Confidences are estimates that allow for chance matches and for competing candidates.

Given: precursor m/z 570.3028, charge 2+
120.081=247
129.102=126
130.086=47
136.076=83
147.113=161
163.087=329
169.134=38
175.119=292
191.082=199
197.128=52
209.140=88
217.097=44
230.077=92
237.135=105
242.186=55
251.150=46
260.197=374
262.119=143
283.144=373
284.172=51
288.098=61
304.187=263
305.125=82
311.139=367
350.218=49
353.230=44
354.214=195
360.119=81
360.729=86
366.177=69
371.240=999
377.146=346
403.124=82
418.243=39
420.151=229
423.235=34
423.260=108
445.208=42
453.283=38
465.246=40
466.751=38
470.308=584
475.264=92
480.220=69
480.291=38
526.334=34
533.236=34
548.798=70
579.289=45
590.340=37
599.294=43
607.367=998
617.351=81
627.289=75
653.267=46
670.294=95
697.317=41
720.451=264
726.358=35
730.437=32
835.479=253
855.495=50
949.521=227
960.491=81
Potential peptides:
1. (carb)-FNDIHVPVR, probability 0.99
Modifications: carbamylation on the N-terminus | Chemical formula: C51H78N16O14 | Theoretical neutral mass: 1138.5883 Da | Mass error: +2.4 ppm | Backbone bonds with an ion: 7 of 8 | Source protein: Sister chromatid cohesion protein PDS5 homolog A (PDS5A, Q29RF7) | Neutral mass: 1138.591 Da
Peaks accounted for: 371.240 y3 | 607.367 y5 | 470.308 y4 | 163.087 a1 | 175.119 y1 | 720.451 y6 | 304.187 y5²⁺ | 835.479 y7 | 120.081 Imm-F | 420.151 b3 | 949.521 y8 | 191.082 b1 | 354.214 y3-NH3 | 237.135 HV internal | 670.294 b5 | 475.264 y8²⁺ | 230.077 ND internal | 209.140 HV-CO internal | 360.729 y6²⁺ | 305.125 b2 | 403.124 b3-NH3 | 366.177 DIH internal | 480.220 NDIH internal | 288.098 b2-NH3 | 197.128 VP internal | 350.218 IHV internal | 653.267 b5-NH3 | 251.150 IH internal | 353.230 y3-H2O | 465.246 DIHV internal | 418.243 y7²⁺ | 466.751 y8-NH3²⁺ | 453.283 y4-NH3 | 169.134 VP-CO internal | 590.340 y5-NH3 | 533.236 b4

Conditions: In terms of species, the sample is from Homo sapiens. Experimental condition: clinical group: histologically normal; time: adult; material: CD4+ T cells; extract: basic reversed-phase peptide fractionation; method: basic reversed-phase fractionation, LTQ Orbitrap Elite; fraction: 09. The digest was prepared with trypsin. Fragmentation by HCD.